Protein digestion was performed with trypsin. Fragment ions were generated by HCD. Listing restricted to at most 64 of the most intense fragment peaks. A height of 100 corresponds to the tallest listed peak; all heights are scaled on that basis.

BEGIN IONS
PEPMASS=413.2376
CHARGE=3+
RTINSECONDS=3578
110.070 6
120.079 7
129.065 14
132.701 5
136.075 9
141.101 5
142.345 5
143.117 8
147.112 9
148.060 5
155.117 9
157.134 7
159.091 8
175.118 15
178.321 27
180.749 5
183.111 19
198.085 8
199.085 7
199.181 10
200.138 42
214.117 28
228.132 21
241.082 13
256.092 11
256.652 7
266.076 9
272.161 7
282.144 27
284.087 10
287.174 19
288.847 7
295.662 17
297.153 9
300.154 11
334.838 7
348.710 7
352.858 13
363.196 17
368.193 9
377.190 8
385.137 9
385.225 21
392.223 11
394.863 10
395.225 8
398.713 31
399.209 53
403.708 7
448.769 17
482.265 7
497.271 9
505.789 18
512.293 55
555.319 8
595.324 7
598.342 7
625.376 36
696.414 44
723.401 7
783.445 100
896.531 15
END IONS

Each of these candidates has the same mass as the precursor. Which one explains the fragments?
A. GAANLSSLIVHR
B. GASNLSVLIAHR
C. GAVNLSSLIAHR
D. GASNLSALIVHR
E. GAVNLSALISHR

E. Counting the matched b and y ions gives 3 for A, 3 for B, 11 for C, 3 for D and 15 for E.

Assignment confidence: 99%
Labelled peaks: 110.07 (immonium H), 129.07 (b2+), 175.12 (y1+), 200.14 (a3+), 214.12 (internal-VN), 228.13 (b3+), 256.65 (y4++), 272.16 (internal-LSA), 348.71 (y6++), 392.22 (y7++), 399.21 (y3+), 448.77 (y8++), 497.27 (y9-NH3++), 505.79 (y9++), 512.29 (y4+), 555.32 (y10++), 595.32 (b7-H2O+), 625.38 (y5+), 696.41 (y6+), 783.45 (y7+), 896.53 (y8+)